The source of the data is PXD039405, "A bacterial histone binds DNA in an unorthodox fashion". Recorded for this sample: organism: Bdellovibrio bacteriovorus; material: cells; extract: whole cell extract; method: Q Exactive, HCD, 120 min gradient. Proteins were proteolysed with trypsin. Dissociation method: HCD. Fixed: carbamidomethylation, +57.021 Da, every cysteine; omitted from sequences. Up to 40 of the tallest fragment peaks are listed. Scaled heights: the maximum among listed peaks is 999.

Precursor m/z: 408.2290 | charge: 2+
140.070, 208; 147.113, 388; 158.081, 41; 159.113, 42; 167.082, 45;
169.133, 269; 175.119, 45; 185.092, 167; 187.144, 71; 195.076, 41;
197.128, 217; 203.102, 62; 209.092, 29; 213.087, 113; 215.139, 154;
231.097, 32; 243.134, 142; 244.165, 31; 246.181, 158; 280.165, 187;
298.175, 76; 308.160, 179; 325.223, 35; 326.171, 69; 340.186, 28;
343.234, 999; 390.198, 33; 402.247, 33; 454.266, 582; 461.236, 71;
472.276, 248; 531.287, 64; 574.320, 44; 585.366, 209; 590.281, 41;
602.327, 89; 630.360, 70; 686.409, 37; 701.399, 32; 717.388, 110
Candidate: ETIEPVK - 99%
Modifications: none
Monoisotopic mass: 814.4436 Da
Mass error: -0.2 ppm
Matched intensity: 69%
Backbone bonds with an ion: 6 of 6
Protein match: Putative Ni,Fe-hydrogenase I cytochrome b subunit (Bd1410, Q6MN52)
Protein positions: 165-171
Organism: Bdellovibrio bacteriovorus
Neutral mass: 814.443 Da
Order taken from the database: none
Peak annotations:
m/z 343.234: y(3)
m/z 454.266: y(4)-18
m/z 147.113: y(1)
m/z 169.133: internal-PV-28
m/z 472.276: y(4)
m/z 197.128: internal-PV
m/z 585.366: y(5)
m/z 246.181: y(2)
m/z 215.139: internal-TI
m/z 243.134: internal-IE
m/z 213.087: b(2)-18
m/z 187.144: internal-TI-28
m/z 326.171: b(3)-18
m/z 203.102: a(2)
m/z 686.409: y(6)
m/z 325.223: y(3)-18
m/z 231.097: b(2)
m/z 340.186: internal-IEP
Further peaks fit a co-eluting peptide: VSVEVQR, charge 2, m/z 408.73; its peaks: y(1) 175.119, y(3) 402.247, y(4) 531.287, y(5) 630.360, y(6) 717.388